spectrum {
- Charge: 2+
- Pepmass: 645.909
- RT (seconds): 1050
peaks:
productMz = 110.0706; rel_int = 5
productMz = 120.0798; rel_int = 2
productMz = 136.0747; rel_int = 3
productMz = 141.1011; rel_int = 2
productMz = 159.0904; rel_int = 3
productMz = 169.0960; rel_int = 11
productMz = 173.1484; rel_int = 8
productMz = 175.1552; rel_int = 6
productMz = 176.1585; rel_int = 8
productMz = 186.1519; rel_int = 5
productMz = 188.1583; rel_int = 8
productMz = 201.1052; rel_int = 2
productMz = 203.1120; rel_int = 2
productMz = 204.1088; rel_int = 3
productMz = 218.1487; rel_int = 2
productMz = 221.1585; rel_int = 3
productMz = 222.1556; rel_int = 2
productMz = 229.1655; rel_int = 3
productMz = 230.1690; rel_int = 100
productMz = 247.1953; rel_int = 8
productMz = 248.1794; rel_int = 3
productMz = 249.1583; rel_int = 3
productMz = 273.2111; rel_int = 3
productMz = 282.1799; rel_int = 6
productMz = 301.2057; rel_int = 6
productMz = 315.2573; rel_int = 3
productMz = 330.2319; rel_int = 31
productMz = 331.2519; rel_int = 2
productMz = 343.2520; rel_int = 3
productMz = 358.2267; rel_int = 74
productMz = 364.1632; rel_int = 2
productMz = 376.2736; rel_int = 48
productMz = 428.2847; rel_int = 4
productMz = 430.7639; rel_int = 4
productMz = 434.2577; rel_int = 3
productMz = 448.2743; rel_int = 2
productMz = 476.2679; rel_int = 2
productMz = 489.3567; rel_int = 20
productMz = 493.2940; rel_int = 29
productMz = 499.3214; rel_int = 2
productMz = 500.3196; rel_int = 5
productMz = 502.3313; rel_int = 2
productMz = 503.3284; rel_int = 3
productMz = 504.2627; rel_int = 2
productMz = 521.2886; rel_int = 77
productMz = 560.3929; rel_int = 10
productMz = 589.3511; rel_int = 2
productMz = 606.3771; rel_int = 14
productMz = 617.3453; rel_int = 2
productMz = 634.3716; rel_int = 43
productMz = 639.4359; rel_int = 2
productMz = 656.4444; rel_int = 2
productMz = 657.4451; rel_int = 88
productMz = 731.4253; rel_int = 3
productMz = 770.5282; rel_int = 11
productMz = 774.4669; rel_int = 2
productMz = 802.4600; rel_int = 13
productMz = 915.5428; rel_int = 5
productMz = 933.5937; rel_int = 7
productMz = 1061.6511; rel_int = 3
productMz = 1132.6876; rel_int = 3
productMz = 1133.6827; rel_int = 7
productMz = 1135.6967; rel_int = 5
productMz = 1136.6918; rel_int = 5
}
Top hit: (+229.16)-QYLPAIK(+229.16)
Estimated confidence: 70%
Could also be: (+229.16)-QYLPALK(+229.16) (25%)
The sequence fits with Ile and with Leu.
Fragment ions, assuming the first: intact tag 230.1690 | y4+ 657.4451 | b2+ 521.2886 | b1+ 358.2267 | y1+ 376.2736 | b3+ 634.3716 | a1+ 330.2319 | a2+ 493.2940 | y2+ 489.3567 | a3+ 606.3771 | b5+ 802.4600 | y5+ 770.5282 | int PA 169.0960 | y3+ 560.3929 | y6+ 933.5937 | int LPA 282.1799 | b6+ 915.5428 | b4+ 731.4253 | Imm-Y 136.0747 | a5+ 774.4669 | int PA-CO 141.1011 | b2-NH3+ 504.2627 | b3-NH3+ 617.3453 | y4-H2O+ 639.4359

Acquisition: The protease used was trypsin. The fragmentation method was HCD.